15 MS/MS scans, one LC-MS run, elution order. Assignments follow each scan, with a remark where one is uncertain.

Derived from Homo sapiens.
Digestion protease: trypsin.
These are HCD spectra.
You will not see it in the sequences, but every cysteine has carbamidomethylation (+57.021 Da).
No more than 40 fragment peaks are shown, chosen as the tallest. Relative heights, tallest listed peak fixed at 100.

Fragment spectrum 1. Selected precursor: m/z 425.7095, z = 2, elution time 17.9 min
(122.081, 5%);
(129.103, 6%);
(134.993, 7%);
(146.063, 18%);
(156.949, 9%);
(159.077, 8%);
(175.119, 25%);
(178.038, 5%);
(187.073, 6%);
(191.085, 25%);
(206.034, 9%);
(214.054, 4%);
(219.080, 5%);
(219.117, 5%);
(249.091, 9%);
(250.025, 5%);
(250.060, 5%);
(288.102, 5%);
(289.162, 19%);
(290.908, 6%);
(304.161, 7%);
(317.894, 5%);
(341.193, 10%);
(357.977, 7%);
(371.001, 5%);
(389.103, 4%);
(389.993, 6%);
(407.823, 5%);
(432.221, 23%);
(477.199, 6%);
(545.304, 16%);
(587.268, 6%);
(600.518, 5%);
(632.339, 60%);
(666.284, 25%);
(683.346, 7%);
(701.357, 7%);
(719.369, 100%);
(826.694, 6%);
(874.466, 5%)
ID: MSSLQER
How sure: 0.99
Modified residues: none
Theoretical neutral mass: 849.4015 Da
Intensity explained: 54%
Protein: Villin-like protein (VILL, O15195)
Location: 300-306
Taxon: Homo sapiens
Peak assignments:
* 175.119 = y1
* 304.161 = y2
* 432.221 = y3
* 545.304 = y4
* 632.339 = y5
* 719.369 = y6
* 219.080 = b2
* 701.357 = y6-H2O
* 288.102 = b3-H2O
* 191.085 = a2

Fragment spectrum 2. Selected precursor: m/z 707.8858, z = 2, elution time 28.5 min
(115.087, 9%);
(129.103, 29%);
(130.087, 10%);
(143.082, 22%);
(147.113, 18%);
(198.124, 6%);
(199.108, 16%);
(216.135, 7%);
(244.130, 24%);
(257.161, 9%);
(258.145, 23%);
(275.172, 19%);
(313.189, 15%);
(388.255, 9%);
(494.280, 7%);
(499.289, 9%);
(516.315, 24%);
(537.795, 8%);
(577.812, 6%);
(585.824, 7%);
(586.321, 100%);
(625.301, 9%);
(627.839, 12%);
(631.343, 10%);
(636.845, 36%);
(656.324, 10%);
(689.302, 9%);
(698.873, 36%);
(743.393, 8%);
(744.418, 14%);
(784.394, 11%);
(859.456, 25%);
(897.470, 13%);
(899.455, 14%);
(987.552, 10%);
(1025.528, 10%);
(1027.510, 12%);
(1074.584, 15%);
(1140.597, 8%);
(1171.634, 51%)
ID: AATPSKDIN(deam)QLQK
How sure: 0.99
Modified residues: deamidation on N9
Theoretical neutral mass: 1413.7464 Da
Intensity explained: 88%
Protein: Villin-like protein (VILL, O15195)
Location: 236-248
Taxon: Homo sapiens
Peak assignments:
* 147.113 = y1
* 275.172 = y2
* 388.255 = y3
* 516.315 = y4
* 631.343 = y5
* 859.456 = y7
* 987.552 = y8
* 494.280 = y8++
* 1074.584 = y9
* 537.795 = y9++
* 1171.634 = y10
* 586.321 = y10++
* 636.845 = y11++
* 143.082 = b2
* 244.130 = b3
* 899.455 = b9
* 1027.510 = b10
* 1140.597 = b11
* 129.103 = y1-H2O
* 130.087 = y1-NH3
* 257.161 = y2-H2O
* 258.145 = y2-NH3
* 499.289 = y4-NH3
* 577.812 = y10-NH3++
* 627.839 = y11-H2O++
* 115.087 = a2
* 216.135 = a3
* 698.873 = precursor-H2O++
* 199.108 = int(TP)
* 313.189 = int(PSK)
* 656.324 = int(PSKDIN(deam))

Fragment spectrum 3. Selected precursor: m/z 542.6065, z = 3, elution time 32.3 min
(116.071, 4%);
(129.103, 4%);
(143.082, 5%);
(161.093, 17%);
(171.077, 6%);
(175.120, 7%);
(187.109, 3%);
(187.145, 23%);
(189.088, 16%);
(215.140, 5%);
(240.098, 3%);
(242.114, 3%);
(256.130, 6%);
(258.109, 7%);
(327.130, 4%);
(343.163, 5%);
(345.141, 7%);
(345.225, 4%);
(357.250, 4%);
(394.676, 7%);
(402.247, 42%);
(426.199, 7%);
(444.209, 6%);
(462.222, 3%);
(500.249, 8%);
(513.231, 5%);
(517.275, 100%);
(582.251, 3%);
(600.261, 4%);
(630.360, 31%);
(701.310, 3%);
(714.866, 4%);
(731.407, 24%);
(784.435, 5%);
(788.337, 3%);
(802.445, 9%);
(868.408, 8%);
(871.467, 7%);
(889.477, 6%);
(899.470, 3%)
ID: TSSSVSSTSATIN(deam)GGLR
How sure: 0.99
Modified residues: deamidation on N13
Theoretical neutral mass: 1624.7904 Da
Intensity explained: 81%
Protein: Villin-like protein (VILL, O15195)
Location: 781-797
Taxon: Homo sapiens
Peak assignments:
* 175.120 = y1
* 345.225 = y3
* 402.247 = y4
* 517.275 = y5
* 630.360 = y6
* 731.407 = y7
* 802.445 = y8
* 889.477 = y9
* 189.088 = b2
* 462.222 = b5
* 500.249 = y5-NH3
* 784.435 = y8-H2O
* 871.467 = y9-H2O
* 171.077 = b2-H2O
* 258.109 = b3-H2O
* 345.141 = b4-H2O
* 444.209 = b5-H2O
* 161.093 = a2
* 187.109 = int(SV)
* 187.145 = int(TI-CO)
* 215.140 = int(TI)
* 343.163 = int(IN(deam)GG)

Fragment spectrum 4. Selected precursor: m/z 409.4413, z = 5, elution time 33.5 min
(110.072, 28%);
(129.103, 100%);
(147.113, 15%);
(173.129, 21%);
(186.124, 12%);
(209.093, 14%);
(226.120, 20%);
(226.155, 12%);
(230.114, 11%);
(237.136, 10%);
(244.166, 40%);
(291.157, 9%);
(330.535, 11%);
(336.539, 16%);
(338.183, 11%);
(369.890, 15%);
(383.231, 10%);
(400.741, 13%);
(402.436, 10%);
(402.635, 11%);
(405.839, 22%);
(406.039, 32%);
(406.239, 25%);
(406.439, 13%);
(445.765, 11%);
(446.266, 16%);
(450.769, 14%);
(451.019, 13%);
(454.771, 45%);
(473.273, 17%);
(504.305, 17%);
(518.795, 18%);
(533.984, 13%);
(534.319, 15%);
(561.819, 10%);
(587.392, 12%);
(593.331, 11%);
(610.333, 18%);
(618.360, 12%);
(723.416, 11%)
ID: DKSIHVKLDVGKLHTQPK
How sure: 0.99
Modified residues: none
Theoretical neutral mass: 2042.1637 Da
Intensity explained: 77%
Protein: Villin-like protein (VILL, O15195)
Location: 361-378
Taxon: Homo sapiens
Peak assignments:
* 147.113 = y1
* 244.166 = y2
* 473.273 = y4
* 610.333 = y5
* 723.416 = y6
* 454.771 = y8++
* 504.305 = y9++
* 336.539 = y9+++
* 561.819 = y10++
* 618.360 = y11++
* 533.984 = y14+++
* 291.157 = b5++
* 518.795 = b9++
* 129.103 = y1-H2O
* 226.155 = y2-H2O
* 445.765 = y8-H2O++
* 226.120 = b2-H2O
* 405.839 = precursor-H2O^5
* 406.039 = precursor-NH3^5
* 186.124 = int(GK)
* 230.114 = int(TQ)
* 237.136 = int(HV)
* 338.183 = int(SIH)
* 110.072 = immonium H
* 406.239 = precursor-NH3^5 isotope
* 406.439 = precursor-NH3^5 2nd isotope
* 534.319 = y14+++ isotope

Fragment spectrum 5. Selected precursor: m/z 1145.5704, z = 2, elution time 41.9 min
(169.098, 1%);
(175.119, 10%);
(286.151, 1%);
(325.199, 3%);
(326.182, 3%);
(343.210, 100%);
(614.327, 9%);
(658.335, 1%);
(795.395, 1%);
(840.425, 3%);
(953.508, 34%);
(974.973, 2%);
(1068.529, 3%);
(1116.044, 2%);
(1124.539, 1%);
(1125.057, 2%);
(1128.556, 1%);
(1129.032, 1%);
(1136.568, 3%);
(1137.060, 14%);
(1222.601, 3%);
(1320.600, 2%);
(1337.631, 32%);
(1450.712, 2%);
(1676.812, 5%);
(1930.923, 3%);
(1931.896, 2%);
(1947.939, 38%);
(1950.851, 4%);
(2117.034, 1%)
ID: REQLMHQAVEDLPEGVDPAR
How sure: 0.90
Modified residues: none
Theoretical neutral mass: 2289.1172 Da
Intensity explained: 93%
Protein: Villin-like protein (VILL, O15195)
Location: 798-817
Taxon: Homo sapiens
Peak assignments:
* 175.119 = y1
* 343.210 = y3
* 614.327 = y6
* 840.425 = y8
* 953.508 = y9
* 1068.529 = y10
* 286.151 = b2
* 658.335 = b5
* 795.395 = b6
* 1222.601 = b10
* 1337.631 = b11
* 1450.712 = b12
* 1676.812 = b14
* 1947.939 = b17
* 325.199 = y3-H2O
* 326.182 = y3-NH3
* 1320.600 = b11-NH3
* 1136.568 = precursor-H2O++
* 1137.060 = precursor-NH3++
* 169.098 = int(PA)

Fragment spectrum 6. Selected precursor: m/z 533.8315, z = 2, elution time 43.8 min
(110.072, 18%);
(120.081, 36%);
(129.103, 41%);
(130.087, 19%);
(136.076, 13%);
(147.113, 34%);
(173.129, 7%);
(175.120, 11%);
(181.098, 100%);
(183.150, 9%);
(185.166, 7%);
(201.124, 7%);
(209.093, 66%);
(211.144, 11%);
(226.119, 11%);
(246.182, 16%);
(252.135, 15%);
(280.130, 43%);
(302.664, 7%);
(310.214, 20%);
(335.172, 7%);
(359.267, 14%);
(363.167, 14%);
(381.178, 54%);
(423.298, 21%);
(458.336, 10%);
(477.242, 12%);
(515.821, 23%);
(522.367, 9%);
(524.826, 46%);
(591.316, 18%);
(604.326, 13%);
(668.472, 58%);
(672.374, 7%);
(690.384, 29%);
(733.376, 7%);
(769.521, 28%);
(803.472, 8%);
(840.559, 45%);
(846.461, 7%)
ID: (ac)-SPATPIVLVK
How sure: 0.99
Modified residues: acetylation on the N-terminus
Theoretical neutral mass: 1065.6434 Da
Intensity explained: 65%
Protein: Villin-like protein (VILL, O15195)
Location: 681-690
Taxon: Homo sapiens
Peak assignments:
* 147.113 = y1
* 246.182 = y2
* 359.267 = y3
* 458.336 = y4
* 668.472 = y6
* 769.521 = y7
* 840.559 = y8
* 129.103 = y1-H2O
* 130.087 = y1-NH3
* 209.093 = b2-H2O
* 280.130 = b3-H2O
* 381.178 = b4-H2O
* 591.316 = b6-H2O
* 690.384 = b7-H2O
* 803.472 = b8-H2O
* 524.826 = precursor-H2O++
* 183.150 = int(PI-CO)
* 211.144 = int(PI)
* 310.214 = int(PIV)
* 423.298 = int(PIVL)
* 522.367 = int(PIVLV)

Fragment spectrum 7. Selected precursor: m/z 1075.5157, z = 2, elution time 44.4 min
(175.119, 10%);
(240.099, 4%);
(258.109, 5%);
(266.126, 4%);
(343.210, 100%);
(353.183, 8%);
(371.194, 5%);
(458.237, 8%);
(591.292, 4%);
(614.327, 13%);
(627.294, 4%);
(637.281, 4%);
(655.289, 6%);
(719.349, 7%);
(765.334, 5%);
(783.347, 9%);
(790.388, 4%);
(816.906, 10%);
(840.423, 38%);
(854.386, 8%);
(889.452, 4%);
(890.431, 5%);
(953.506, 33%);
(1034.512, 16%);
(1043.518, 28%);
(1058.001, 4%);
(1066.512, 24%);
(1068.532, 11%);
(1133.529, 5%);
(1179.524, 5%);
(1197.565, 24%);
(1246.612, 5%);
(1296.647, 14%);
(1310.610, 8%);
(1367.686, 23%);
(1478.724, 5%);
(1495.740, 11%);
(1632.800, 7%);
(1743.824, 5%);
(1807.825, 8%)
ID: EQLM(ox)HQAVEDLPEGVDPAR
How sure: 0.99
Modified residues: oxidation on M4
Theoretical neutral mass: 2149.0110 Da
Intensity explained: 90%
Protein: Villin-like protein (VILL, O15195)
Location: 799-817
Taxon: Homo sapiens
Peak assignments:
* 175.119 = y1
* 343.210 = y3
* 458.237 = y4
* 614.327 = y6
* 840.423 = y8
* 953.506 = y9
* 1068.532 = y10
* 1296.647 = y12
* 1367.686 = y13
* 1495.740 = y14
* 1632.800 = y15
* 816.906 = y15++
* 890.431 = y16++
* 258.109 = b2
* 371.194 = b3
* 655.289 = b5
* 783.347 = b6
* 854.386 = b7
* 1310.610 = b11
* 1807.825 = b16
* 1478.724 = y14-NH3
* 240.099 = b2-H2O
* 353.183 = b3-H2O
* 591.292 = b5-CH4SO
* 637.281 = b5-H2O
* 719.349 = b6-CH4SO
* 765.334 = b6-H2O
* 790.388 = b7-CH4SO
* 889.452 = b8-CH4SO
* 1133.529 = b10-CH4SO
* 1246.612 = b11-CH4SO
* 1743.824 = b16-CH4SO
* 627.294 = a5
* 1043.518 = precursor-CH4SO++
* 1066.512 = precursor-H2O++
* 266.126 = int(HQ)

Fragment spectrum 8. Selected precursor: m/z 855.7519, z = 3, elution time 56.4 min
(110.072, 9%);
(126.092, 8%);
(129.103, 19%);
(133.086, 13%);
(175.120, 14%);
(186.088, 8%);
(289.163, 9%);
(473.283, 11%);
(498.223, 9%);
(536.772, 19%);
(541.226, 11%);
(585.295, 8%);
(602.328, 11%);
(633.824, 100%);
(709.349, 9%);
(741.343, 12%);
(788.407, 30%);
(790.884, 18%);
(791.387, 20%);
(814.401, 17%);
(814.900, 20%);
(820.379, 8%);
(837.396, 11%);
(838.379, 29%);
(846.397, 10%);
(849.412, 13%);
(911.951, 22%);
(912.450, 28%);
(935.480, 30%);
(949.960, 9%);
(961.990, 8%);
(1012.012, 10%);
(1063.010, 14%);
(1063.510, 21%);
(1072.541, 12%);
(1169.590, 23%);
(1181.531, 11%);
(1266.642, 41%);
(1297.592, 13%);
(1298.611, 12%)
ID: (ac)-KNEETVLEGQEPPHFWEALGGR
How sure: 0.99
Modified residues: acetylation on the N-terminus
Theoretical neutral mass: 2564.2296 Da
Intensity explained: 62%
Protein: Villin-like protein (VILL, O15195)
Location: 573-594
Taxon: Homo sapiens
Peak assignments:
* 175.120 = y1
* 289.163 = y3
* 473.283 = y5
* 602.328 = y6
* 788.407 = y7
* 935.480 = y8
* 1072.541 = y9
* 536.772 = y9++
* 1169.590 = y10
* 585.295 = y10++
* 1266.642 = y11
* 633.824 = y11++
* 790.884 = y14++
* 911.951 = y16++
* 1012.012 = y18++
* 846.397 = y15-H2O++
* 186.088 = int(GQ)
* 110.072 = immonium H
* 791.387 = y14++ isotope
* 912.450 = y16++ isotope

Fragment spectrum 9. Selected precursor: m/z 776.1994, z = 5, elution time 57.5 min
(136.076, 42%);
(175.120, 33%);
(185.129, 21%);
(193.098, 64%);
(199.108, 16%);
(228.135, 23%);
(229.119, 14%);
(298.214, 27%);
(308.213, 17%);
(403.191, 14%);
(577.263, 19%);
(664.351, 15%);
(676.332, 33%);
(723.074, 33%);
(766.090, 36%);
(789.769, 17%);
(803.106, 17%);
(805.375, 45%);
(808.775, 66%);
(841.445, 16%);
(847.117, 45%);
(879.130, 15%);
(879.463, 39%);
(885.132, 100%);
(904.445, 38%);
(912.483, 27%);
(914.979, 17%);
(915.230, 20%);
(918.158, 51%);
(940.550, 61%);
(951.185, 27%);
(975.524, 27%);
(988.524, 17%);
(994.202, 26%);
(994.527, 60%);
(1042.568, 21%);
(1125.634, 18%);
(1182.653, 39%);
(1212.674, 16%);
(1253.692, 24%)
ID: GYPTYTNVEVVNDGAESAAFKQLFRTWSEKRRR via the M+1 peak
How sure: 0.50
Could also be: GYPTYTN(deam)VEVVNDGAESAAFKQLFRTWSEKRRR 0.20; GYPTYTNVEVVN(deam)DGAESAAFKQLFRTWSEKRRR 0.15; another sequence or form 0.15
Protein: Villin-like protein (VILL, O15195)
Location: 321-353
Taxon: Homo sapiens
Peak assignments under the best match:
* 175.120 = y1
* 308.213 = y4++
* 723.074 = y17+++
* 766.090 = y18+++
* 789.769 = y19+++
* 808.775 = y20+++
* 847.117 = y21+++
* 885.132 = y22+++
* 918.158 = y23+++
* 951.185 = y24+++
* 994.202 = y25+++
* 193.098 = a2
* 199.108 = int(PT)
* 229.119 = int(VE)
* 577.263 = int(PTYTN)
* 676.332 = int(PTYTNV)
* 136.076 = immonium Y
* 994.527 = y25+++ isotope

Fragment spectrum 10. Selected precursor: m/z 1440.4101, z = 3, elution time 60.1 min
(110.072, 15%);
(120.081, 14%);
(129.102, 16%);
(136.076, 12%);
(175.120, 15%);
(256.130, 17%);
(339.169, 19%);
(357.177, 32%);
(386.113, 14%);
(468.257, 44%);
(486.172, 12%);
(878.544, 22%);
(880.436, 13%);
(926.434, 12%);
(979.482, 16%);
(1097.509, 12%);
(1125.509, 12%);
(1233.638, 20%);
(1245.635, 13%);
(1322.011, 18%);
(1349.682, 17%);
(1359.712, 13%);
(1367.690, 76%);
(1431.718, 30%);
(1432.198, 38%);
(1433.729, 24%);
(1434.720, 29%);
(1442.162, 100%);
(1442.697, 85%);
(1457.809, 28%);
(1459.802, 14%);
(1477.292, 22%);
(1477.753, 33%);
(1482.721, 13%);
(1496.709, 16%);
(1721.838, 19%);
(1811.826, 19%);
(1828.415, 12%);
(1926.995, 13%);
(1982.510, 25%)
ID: SPATPIVLVKQGHEPPTFIGWFFTWDPYKWTSHPSHK
How sure: 0.60
Could also be: another sequence or form 0.40
Peak assignments:
* 468.257 = y4
* 979.482 = y8
* 1367.690 = y11
* 1482.721 = y12
* 1431.718 = y23++
* 256.130 = b3
* 357.177 = b4
* 878.544 = b9
* 1457.809 = b14
* 129.102 = y1-H2O
* 1349.682 = y11-H2O
* 339.169 = b4-H2O
* 1434.720 = precursor-NH3+++
* 110.072 = immonium H
* 120.081 = immonium F
* 136.076 = immonium Y

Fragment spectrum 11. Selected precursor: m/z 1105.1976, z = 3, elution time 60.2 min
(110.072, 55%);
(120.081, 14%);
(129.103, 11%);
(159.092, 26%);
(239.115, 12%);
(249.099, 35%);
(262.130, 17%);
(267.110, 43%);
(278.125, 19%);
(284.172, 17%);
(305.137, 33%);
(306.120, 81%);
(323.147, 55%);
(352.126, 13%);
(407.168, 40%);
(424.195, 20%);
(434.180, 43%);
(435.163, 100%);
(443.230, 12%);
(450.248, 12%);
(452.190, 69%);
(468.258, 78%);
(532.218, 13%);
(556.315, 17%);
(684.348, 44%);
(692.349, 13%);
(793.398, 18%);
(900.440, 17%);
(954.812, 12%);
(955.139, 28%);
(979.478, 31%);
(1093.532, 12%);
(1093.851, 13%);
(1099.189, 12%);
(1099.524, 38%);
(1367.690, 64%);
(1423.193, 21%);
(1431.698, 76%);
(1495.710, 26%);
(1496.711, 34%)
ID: QGHEPPTFIGWFFTWDPYKWTSHPSHK
How sure: 0.90
Modified residues: none
Theoretical neutral mass: 3312.5570 Da
Intensity explained: 82%
Protein: Villin-like protein (VILL, O15195)
Location: 691-717
Taxon: Homo sapiens
Peak assignments:
* 284.172 = y2
* 468.258 = y4
* 692.349 = y6
* 793.398 = y7
* 979.478 = y8
* 1367.690 = y11
* 684.348 = y11++
* 1431.698 = y23++
* 323.147 = b3
* 452.190 = b4
* 129.103 = y1-H2O
* 450.248 = y4-H2O
* 1423.193 = y23-NH3++
* 305.137 = b3-H2O
* 306.120 = b3-NH3
* 434.180 = b4-H2O
* 435.163 = b4-NH3
* 532.218 = b5-NH3
* 424.195 = a4
* 1099.189 = precursor-H2O+++
* 1099.524 = precursor-NH3+++
* 239.115 = int(HE-CO)
* 249.099 = int(HE-H2O)
* 267.110 = int(HE)
* 443.230 = int(PPTF)
* 556.315 = int(PPTFI)
* 110.072 = immonium H
* 120.081 = immonium F
* 159.092 = immonium W

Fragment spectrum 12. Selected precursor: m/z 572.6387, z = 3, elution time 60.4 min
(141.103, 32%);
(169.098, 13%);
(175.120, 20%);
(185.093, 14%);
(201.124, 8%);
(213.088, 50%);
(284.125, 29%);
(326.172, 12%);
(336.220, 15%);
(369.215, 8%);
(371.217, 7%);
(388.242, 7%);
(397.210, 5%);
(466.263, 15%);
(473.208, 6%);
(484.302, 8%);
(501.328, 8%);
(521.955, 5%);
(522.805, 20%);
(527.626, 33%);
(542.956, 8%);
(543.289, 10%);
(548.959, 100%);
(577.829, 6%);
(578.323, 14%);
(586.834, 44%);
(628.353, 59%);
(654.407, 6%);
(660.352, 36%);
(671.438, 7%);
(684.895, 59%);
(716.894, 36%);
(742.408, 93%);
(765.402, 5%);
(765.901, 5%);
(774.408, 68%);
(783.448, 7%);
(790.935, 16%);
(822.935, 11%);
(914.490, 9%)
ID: APDLM(ox)QIMEAVLGRR
How sure: 0.99
Modified residues: oxidation on M5
Theoretical neutral mass: 1714.8858 Da
Intensity explained: 93%
Protein: Villin-like protein (VILL, O15195)
Location: 216-230
Taxon: Homo sapiens
Peak assignments:
* 175.120 = y1
* 388.242 = y3
* 501.328 = y4
* 671.438 = y6
* 336.220 = y6++
* 466.263 = y8++
* 522.805 = y9++
* 586.834 = y10++
* 660.352 = y11++
* 716.894 = y12++
* 774.408 = y13++
* 822.935 = y14++
* 548.959 = y14+++
* 169.098 = b2
* 284.125 = b3
* 397.210 = b4
* 371.217 = y3-NH3
* 484.302 = y4-NH3
* 654.407 = y6-NH3
* 783.448 = y7-NH3
* 914.490 = y8-NH3
* 577.829 = y10-H2O++
* 578.323 = y10-NH3++
* 628.353 = y11-CH4SO++
* 684.895 = y12-CH4SO++
* 742.408 = y13-CH4SO++
* 765.402 = y13-H2O++
* 765.901 = y13-NH3++
* 790.935 = y14-CH4SO++
* 141.103 = a2
* 369.215 = a4
* 185.093 = int(PD-CO)
* 213.088 = int(PD)
* 326.172 = int(PDL)
* 473.208 = int(PDLM(ox))

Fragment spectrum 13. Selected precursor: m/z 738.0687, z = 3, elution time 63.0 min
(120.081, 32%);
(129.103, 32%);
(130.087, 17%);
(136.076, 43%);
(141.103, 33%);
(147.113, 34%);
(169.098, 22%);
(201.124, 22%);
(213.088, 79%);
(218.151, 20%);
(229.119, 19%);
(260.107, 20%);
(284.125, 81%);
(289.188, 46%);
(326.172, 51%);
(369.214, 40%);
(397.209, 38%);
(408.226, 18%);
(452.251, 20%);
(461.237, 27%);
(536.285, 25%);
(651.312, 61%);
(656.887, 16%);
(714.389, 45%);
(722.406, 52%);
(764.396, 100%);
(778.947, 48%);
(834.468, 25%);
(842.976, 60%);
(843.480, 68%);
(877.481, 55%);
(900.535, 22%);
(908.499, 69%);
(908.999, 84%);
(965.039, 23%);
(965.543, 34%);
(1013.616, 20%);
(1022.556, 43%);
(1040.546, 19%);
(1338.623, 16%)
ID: APDLMQIMEAVLGRRVGSLR
How sure: 0.90
Modified residues: none
Theoretical neutral mass: 2211.1980 Da
Intensity explained: 50%
Protein: Villin-like protein (VILL, O15195)
Location: 216-235
Taxon: Homo sapiens
Peak assignments:
* 900.535 = y8
* 1013.616 = y9
* 656.887 = y12++
* 722.406 = y13++
* 778.947 = y14++
* 842.976 = y15++
* 908.499 = y16++
* 965.039 = y17++
* 1022.556 = y18++
* 714.389 = y19+++
* 169.098 = b2
* 284.125 = b3
* 397.209 = b4
* 834.468 = y15-NH3++
* 141.103 = a2
* 843.480 = y15++ isotope
* 908.999 = y16++ isotope
* 965.543 = y17++ isotope

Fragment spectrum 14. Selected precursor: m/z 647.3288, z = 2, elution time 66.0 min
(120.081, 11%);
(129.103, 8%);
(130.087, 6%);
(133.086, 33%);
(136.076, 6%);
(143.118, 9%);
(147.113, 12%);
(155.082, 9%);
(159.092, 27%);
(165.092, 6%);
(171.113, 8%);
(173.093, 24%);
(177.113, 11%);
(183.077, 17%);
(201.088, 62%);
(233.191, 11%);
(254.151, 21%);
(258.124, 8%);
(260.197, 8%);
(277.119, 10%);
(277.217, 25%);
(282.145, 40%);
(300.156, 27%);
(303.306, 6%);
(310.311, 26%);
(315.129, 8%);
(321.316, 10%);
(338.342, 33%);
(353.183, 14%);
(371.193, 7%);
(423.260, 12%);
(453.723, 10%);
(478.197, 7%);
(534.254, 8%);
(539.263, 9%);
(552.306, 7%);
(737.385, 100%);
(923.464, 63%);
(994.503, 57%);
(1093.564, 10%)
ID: EAVAWGQEYLK
How sure: 0.99
Modified residues: none
Theoretical neutral mass: 1292.6401 Da
Intensity explained: 73%
Protein: Villin-like protein (VILL, O15195)
Location: 664-674
Taxon: Homo sapiens
Peak assignments:
* 147.113 = y1
* 260.197 = y2
* 423.260 = y3
* 552.306 = y4
* 737.385 = y6
* 923.464 = y7
* 994.503 = y8
* 1093.564 = y9
* 201.088 = b2
* 300.156 = b3
* 371.193 = b4
* 129.103 = y1-H2O
* 130.087 = y1-NH3
* 453.723 = y7-NH3++
* 183.077 = b2-H2O
* 282.145 = b3-H2O
* 353.183 = b4-H2O
* 539.263 = b5-H2O
* 173.093 = a2
* 143.118 = int(AV-CO)
* 171.113 = int(AV)
* 258.124 = int(AW)
* 315.129 = int(GQE)
* 478.197 = int(GQEY)
* 534.254 = int(QEYL)
* 136.076 = immonium Y
* 159.092 = immonium W

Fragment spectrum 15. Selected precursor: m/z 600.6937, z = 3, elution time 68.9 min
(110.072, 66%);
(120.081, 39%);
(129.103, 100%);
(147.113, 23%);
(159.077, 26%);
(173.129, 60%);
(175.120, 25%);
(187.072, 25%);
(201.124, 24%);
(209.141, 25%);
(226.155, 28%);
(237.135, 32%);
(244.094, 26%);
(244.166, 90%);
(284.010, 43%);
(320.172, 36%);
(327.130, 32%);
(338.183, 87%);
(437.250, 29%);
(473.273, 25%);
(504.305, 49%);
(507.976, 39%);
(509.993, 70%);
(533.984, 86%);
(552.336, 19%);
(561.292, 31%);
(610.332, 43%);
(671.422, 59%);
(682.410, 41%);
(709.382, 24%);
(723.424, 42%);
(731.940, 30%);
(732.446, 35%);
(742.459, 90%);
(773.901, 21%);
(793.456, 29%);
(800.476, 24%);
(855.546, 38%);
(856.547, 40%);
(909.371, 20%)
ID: SIHVKLDVGKLHTQPK
How sure: 0.90
Modified residues: none
Theoretical neutral mass: 1799.0418 Da
Intensity explained: 60%
Protein: Villin-like protein (VILL, O15195)
Location: 363-378
Taxon: Homo sapiens
Peak assignments:
* 147.113 = y1
* 244.166 = y2
* 473.273 = y4
* 610.332 = y5
* 723.424 = y6
* 504.305 = y9++
* 682.410 = y12++
* 731.940 = y13++
* 800.476 = y14++
* 533.984 = y14+++
* 201.124 = b2
* 338.183 = b3
* 437.250 = b4
* 793.456 = b7
* 129.103 = y1-H2O
* 226.155 = y2-H2O
* 320.172 = b3-H2O
* 173.129 = a2
* 209.141 = int(HV-CO)
* 237.135 = int(HV)
* 110.072 = immonium H
* 732.446 = y13++ isotope